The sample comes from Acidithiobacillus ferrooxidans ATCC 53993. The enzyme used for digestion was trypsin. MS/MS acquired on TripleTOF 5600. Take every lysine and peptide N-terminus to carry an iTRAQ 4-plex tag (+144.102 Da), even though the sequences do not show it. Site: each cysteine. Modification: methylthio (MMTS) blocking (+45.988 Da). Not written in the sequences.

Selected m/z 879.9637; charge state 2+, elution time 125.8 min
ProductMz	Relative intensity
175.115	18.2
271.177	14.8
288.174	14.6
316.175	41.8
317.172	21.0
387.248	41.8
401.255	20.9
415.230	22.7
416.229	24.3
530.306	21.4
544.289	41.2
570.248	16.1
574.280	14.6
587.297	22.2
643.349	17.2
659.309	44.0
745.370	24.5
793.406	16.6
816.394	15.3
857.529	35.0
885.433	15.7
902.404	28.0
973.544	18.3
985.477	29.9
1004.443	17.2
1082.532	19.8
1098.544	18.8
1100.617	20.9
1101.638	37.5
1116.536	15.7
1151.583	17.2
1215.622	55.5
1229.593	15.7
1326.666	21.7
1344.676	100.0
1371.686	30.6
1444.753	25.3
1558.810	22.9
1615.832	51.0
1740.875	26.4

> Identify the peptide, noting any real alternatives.
GNVEDQDTLLELIR (confidence 99%)

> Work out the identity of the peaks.
| m/z | ion |
|---|---|
| 271.177 | y2-NH3 |
| 288.174 | a2 |
| 316.175 | b2 |
| 387.248 | a3 |
| 544.289 | b4 |
| 659.309 | b5 |
| 857.529 | y7 |
| 902.404 | b7 |
| 1100.617 | y9 |
| 1116.536 | b9 |
| 1229.593 | b10 |
| 1326.666 | y11-H2O |
| 1344.676 | y11 |

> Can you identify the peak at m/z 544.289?
The identity of the m/z 544.289 peak is b4: the first 4 residues (GNVE), charge 1+.

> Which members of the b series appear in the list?
b2, b4, b5, b7, b9 and b10.